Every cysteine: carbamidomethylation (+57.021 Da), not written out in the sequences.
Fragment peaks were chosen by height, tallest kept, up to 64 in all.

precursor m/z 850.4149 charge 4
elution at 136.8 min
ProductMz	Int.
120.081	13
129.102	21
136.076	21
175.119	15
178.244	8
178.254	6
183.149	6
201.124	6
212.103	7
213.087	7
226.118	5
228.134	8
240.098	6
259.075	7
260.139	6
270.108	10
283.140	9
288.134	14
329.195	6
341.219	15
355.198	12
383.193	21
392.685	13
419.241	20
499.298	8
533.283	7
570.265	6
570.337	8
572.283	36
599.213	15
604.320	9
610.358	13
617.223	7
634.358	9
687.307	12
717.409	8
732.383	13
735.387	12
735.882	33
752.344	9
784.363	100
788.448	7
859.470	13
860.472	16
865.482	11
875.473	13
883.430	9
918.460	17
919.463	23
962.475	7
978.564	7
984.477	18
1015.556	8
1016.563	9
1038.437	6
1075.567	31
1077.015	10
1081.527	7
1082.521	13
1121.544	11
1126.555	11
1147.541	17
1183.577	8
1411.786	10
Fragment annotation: 175.119 -> y1 | 572.283 -> y4 | 687.307 -> y5 | 784.363 -> y6 | 392.685 -> y6^2 | 883.430 -> y7 | 984.477 -> y8 | 1147.541 -> y9 | 610.358 -> b6 | 865.482 -> b9 | 978.564 -> b10 | 1077.015 -> b19^2 | 1126.555 -> b20^2 | 270.108 -> int PDG | 355.198 -> int GLPS | 383.193 -> int PDGL | 120.081 -> Imm-F | 136.076 -> Imm-Y
Candidates:
1) KVPDGLPSALEQLYM(+15.99)EHNNVYTVPDSYFR [0.90]
Modified residues: oxidation on M15; Calculated mass: 3397.6289 Da; Precursor error: +0.5 ppm; Backbone bonds with an ion: 11 of 28; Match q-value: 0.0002; Organism: Homo sapiens

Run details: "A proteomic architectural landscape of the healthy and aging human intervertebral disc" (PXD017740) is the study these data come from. The sample originates from Homo sapiens. Experimental condition: material: intervertebral disc; extract: 4M guanidine hydrochloride extract, tryptic peptides; fraction: high pH reversed-phase fraction 2. Cleaved with trypsin. The peptide ions were fragmented by HCD; the mass spectrometer was Orbitrap Fusion Lumos.